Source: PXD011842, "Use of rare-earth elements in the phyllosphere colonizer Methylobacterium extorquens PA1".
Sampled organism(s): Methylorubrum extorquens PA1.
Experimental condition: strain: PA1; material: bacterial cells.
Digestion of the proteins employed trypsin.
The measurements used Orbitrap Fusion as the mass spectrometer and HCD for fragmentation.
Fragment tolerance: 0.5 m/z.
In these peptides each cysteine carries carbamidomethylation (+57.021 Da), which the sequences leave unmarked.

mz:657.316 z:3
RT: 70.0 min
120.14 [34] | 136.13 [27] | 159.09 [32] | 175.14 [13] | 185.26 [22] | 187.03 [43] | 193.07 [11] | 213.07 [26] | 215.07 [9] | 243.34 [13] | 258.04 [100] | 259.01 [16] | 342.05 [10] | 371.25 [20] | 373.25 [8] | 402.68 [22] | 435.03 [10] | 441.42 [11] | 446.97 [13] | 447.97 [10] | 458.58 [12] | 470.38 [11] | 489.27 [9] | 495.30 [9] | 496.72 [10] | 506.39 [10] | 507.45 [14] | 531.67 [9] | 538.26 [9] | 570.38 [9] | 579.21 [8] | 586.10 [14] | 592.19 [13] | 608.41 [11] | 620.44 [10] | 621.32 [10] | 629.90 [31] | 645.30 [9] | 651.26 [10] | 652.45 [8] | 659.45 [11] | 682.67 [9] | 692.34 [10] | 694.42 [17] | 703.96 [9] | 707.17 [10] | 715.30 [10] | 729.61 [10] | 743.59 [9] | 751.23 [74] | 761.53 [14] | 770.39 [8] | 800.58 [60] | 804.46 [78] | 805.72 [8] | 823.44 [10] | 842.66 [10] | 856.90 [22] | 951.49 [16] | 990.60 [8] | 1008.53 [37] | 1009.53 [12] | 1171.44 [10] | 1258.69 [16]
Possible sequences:
1. DAAIVLESYGFPDECKR, 0.99
Modifications: only the fixed ones
Monoisotopic mass: 1968.9251 Da
Explained intensity: 59%
Bonds covered: 12 of 16
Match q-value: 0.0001
From protein: Photosystem reaction center subunit H (BK022_23265, A0A1S1P1D8)
Species: Methylorubrum extorquens
Residues whose order the peaks leave open: D1-A2, L6-E7, E14-K16
Fragment matches:
258.04	b3
804.46	y6
751.23	y12(2+)
800.58	y13(2+)
187.03	b2
1008.53	y8
120.14	imm(F)
159.09	a2
629.90	y10(2+)
136.13	imm(Y)
856.90	y14(2+)
371.25	b4
694.42	y11(2+) or b7-H2O
951.49	y7
1258.69	y10
592.19	y4
175.14	y1
1009.53	y8 isotope
470.38	b5
707.17	y5
1171.44	y9